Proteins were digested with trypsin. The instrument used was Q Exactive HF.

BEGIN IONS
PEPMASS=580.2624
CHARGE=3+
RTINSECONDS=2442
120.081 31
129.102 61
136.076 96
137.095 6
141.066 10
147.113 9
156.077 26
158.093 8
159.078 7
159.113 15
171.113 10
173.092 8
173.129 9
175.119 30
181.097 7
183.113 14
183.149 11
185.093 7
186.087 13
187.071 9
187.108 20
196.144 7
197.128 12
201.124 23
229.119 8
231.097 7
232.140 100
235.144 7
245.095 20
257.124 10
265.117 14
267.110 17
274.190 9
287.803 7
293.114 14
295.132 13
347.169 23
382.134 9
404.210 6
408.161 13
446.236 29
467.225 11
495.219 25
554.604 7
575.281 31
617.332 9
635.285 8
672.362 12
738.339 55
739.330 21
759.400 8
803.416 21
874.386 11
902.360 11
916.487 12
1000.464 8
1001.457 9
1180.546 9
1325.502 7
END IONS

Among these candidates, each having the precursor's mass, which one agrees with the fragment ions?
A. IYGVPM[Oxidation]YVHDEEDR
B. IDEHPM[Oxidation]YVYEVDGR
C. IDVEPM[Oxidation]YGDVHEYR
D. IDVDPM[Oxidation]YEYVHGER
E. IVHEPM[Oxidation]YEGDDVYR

Choice B, IDEHPM[Oxidation]YVYEVDGR.

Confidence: 0.99
Fragment matches: y1+ at 175.119, y2+ at 232.140, y3+ at 347.169, y4+ at 446.236, y5+ at 575.281, y6+ at 738.339, y8+ at 1000.464, b2+ at 229.119, b4+ at 495.219, b7+ at 902.360, b8+ at 1001.457, y1-NH3+ at 158.093, a2+ at 201.124, a4+ at 467.225, internal PM[Oxidation] at 245.095, internal YE-CO at 265.117, internal EH at 267.110, internal YE at 293.114, internal DEH at 382.134, internal PM[Oxidation]Y at 408.161, imm Y at 136.076